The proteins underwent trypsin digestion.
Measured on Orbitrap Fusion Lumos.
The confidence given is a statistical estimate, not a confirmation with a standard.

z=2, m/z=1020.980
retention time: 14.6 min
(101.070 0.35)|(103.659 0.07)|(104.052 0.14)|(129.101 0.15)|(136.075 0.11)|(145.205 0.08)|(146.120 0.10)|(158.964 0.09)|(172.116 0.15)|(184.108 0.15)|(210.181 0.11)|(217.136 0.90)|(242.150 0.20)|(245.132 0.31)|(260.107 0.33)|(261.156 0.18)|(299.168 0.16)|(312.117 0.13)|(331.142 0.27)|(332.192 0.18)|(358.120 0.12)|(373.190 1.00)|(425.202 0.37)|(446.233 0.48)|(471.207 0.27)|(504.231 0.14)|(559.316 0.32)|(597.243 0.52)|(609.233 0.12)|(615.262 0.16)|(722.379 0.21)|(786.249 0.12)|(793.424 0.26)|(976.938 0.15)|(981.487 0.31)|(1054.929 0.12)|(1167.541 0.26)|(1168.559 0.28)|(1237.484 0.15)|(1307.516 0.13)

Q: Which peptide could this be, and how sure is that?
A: MIQMAGEIADGMAYLNANK
Confidence: 99%

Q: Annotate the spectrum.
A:
- 373.190: b3
- 217.136: a2
- 446.233: y4
- 101.070: Q immonium
- 260.107: internal QM
- 559.316: y5
- 981.487: y9
- 245.132: b2
- 331.142: internal QMA
- 793.424: y7
- 1167.541: y11
- 722.379: y6
- 242.150: internal IQ
- 261.156: y2
- 332.192: y3
- 615.262: b6-NH3
- 299.168: internal LNA
- 129.101: y1-H2O
- 504.231: b4
- 104.052: M immonium
- 136.075: Y immonium

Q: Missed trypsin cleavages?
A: Zero.